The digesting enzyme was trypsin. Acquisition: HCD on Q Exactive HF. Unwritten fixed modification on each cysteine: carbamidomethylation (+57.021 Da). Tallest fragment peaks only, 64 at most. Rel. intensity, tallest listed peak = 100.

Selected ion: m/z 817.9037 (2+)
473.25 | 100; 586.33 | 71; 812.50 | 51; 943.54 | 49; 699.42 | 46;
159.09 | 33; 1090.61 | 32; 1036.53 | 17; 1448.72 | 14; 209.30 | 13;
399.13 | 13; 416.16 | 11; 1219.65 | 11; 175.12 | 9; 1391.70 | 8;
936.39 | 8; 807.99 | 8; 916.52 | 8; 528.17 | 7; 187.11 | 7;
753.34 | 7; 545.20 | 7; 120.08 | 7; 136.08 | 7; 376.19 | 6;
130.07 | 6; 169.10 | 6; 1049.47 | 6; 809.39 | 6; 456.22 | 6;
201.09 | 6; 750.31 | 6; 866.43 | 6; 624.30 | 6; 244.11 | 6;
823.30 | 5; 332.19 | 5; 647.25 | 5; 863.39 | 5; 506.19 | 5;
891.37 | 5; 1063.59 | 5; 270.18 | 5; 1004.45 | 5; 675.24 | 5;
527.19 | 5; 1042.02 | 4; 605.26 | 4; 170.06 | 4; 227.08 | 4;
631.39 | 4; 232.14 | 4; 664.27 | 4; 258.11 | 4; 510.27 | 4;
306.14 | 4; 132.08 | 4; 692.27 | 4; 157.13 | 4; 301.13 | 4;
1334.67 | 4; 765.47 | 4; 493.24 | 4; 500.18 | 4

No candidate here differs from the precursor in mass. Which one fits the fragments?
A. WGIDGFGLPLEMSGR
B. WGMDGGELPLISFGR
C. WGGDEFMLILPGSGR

Candidate C. Matches (b and y ions) = 5 for A, 5 for B and 21 for C.

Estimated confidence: firm
Fragment assignments:
473.25 → y5
586.33 → y6
812.50 → y8
943.54 → y9
699.42 → y7
159.09 → W immonium
1090.61 → y10
1448.72 → y14
416.16 → b4
1219.65 → y11
175.12 → y1
1391.70 → y13
936.39 → b8
545.20 → b5
120.08 → F immonium
376.19 → y4
1049.47 → b9
809.39 → precursor-NH3^2
456.22 → y5-NH3
244.11 → b2
823.30 → b7
527.19 → b5-H2O
232.14 → y2
664.27 → a6
692.27 → b6
301.13 → b3
1334.67 → y12